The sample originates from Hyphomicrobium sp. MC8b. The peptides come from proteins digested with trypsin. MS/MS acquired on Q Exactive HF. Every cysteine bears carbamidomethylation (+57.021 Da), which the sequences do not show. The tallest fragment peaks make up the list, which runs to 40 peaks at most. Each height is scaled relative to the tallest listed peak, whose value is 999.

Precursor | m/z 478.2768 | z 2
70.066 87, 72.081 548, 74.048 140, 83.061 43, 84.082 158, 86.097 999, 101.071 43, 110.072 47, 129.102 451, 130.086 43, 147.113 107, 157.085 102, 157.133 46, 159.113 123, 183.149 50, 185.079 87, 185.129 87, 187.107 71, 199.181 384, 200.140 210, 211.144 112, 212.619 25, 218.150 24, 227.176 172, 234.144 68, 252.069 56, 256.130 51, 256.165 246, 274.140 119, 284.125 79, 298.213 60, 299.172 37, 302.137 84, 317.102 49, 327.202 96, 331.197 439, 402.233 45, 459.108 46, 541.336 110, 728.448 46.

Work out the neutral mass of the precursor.
954.539 Da, where the mass equals 2 times (m/z − 1.00728).

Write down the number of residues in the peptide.
It has 9 residues.

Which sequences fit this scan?
VSDLPLPSK (prob. 99%)

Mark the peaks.
147.113 y1
234.144 y2
331.197 y3
541.336 y5
187.107 b2
302.137 b3
129.102 y1-H2O
130.086 y1-NH3
284.125 b3-H2O
159.113 a2
274.140 a3
183.149 int. LP-CO
211.144 int. LP
70.066 imm P
72.081 imm V
84.082 imm K-NH3
86.097 imm L/I

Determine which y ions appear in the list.
y1, y2, y3 and y5.